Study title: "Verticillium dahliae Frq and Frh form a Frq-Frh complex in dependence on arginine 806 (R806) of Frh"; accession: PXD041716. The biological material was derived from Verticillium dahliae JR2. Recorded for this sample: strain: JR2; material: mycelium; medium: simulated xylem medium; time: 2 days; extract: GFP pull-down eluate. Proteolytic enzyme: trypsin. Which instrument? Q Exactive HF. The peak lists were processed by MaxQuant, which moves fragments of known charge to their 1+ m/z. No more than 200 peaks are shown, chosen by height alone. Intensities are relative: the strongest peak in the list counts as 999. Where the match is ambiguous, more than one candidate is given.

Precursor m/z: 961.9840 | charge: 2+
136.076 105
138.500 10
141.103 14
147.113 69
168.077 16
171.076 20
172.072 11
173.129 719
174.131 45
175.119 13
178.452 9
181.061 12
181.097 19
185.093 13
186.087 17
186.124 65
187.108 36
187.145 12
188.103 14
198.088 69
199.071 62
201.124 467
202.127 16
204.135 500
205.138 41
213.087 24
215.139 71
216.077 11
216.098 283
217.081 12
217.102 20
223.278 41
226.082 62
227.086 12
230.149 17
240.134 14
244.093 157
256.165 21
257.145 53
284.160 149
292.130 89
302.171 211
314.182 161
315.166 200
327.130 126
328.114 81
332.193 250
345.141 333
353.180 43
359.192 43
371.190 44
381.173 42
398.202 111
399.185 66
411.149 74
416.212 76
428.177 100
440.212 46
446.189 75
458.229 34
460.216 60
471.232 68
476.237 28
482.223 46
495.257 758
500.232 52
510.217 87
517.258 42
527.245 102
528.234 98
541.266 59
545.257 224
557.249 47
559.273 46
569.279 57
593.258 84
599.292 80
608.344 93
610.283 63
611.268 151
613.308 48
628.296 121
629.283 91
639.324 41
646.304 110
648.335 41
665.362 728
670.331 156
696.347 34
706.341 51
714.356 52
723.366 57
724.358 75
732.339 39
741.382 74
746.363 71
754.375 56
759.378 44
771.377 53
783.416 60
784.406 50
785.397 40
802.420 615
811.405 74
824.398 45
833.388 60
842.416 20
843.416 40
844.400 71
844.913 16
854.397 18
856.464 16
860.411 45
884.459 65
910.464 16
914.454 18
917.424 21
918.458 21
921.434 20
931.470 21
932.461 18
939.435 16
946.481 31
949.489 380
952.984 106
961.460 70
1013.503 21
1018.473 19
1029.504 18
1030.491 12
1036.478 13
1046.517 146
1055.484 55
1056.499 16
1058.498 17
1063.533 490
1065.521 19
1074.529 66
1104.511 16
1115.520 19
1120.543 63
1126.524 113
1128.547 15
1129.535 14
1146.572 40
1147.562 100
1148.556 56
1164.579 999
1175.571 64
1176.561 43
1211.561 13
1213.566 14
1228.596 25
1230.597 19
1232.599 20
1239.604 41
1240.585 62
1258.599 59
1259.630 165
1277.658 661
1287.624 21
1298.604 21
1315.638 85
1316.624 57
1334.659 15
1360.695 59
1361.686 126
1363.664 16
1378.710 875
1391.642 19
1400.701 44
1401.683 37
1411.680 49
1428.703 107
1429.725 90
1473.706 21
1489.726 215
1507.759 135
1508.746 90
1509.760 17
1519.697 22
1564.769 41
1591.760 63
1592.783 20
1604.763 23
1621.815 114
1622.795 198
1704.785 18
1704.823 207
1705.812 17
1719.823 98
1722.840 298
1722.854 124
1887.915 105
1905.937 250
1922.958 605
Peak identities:
imm Y: 136.076
y1: 147.113
a2: 173.129
a2 M+1: 174.131
int QG: 186.087
y2-H2O: 186.124
y2-NH3: 187.108
int LT-CO: 187.145
int TN-CO: 188.103
int TN-H2O: 198.088
b2: 201.124
b2 M+1: 202.127
y2: 204.135
y2 M+1: 205.138
int LT: 215.139
int TN: 216.098
int TN M+1: 217.102
int NE-H2O: 226.082
int NE-H2O M+1: 227.086
int NE: 244.093
b3-H2O: 284.160
int YQ: 292.130
b3: 302.171
y3-H2O: 314.182
y3-NH3: 315.166
int TNE-H2O: 327.130
y3: 332.193
int TNE: 345.141
b4-H2O: 398.202
b4-NH3: 399.185
b4: 416.212
int TNET: 446.189
int HGIY: 471.232
y4: 495.257
b5-H2O: 527.245
b5-NH3: 528.234
b5: 545.257
y5: 608.344
b6-H2O: 628.296
b6-NH3: 629.283
b6: 646.304
y6-NH3: 648.335
y6: 665.362
b13-NH3++: 706.341
b7-H2O: 741.382
y13++: 754.375
y7-NH3: 785.397
y7: 802.420
y14++: 811.405
b8-H2O: 842.416
b8-NH3: 843.416
b15++: 860.411
y16++: 918.458
y8-NH3: 932.461
y8: 949.489
prec-H2O++: 952.984
y9-NH3: 1046.517
y9: 1063.533
b10-NH3: 1104.511
y10-H2O: 1146.572
y10-NH3: 1147.562
y10-NH3 M+1: 1148.556
y10: 1164.579
b11-H2O: 1240.585
b11: 1258.599
y11: 1277.658
b12-NH3: 1298.604
b12: 1315.638
y12-H2O: 1360.695
y12-NH3: 1361.686
y12: 1378.710
b13-NH3: 1411.680
b13: 1428.703
y13-H2O: 1489.726
y13: 1507.759
b14: 1591.760
y14-NH3: 1604.763
y14: 1621.815
y15-H2O: 1704.823
b15: 1719.823
y15: 1722.840
prec: 1922.958
Leading candidate: SLTNETLTNFHGIYQGK [very high]
Mods: none; Elemental formula: C85H131N23O28; Calculated monoisotopic mass: 1921.9534 Da; Bond coverage: 16 of 16; Order not fixed by the main ion series: none